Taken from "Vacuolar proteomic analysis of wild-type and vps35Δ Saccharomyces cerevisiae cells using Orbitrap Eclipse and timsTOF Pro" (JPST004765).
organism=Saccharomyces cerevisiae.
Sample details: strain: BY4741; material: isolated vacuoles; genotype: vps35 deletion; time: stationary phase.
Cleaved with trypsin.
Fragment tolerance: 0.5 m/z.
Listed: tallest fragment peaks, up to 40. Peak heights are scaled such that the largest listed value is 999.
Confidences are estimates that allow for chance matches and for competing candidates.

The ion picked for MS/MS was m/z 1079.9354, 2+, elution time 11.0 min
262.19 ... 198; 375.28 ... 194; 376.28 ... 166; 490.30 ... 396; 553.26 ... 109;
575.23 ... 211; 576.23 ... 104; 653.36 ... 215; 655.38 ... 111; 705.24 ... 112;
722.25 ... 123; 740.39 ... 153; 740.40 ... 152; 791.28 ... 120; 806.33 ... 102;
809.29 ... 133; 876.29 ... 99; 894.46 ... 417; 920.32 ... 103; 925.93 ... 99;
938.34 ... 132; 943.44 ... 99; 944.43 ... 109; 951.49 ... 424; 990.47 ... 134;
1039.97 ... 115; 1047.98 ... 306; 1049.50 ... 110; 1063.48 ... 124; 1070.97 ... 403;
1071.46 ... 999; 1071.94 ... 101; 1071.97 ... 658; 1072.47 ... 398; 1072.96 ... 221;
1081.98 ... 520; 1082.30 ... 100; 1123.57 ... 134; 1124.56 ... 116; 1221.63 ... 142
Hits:
1. C[+57.0215]NGQDM[+15.9949]SEVGNGPGSYDISR (secure, 99%)
Elemental formula: C84H131N27O36S2
Calculated monoisotopic mass: 2157.8691 Da
Precursor error: -6.0 ppm
Protein match: Iron transporter FTH1 (FTH1, P38310)
Residues: 325-344
Fragment annotation: [(262.19, "y2"), (375.28, "y3"), (490.30, "y4"), (575.23, "b5"), (576.23, "b5 M+1"), (653.36, "y5"), (705.24, "b6-NH3"), (722.25, "b6"), (740.39, "y6"), (791.28, "b7-H2O"), (809.29, "b7"), (894.46, "y8"), (920.32, "b8-H2O"), (938.34, "b8"), (951.49, "y9"), (1070.97, "precursor-H2O++"), (1221.63, "y12")]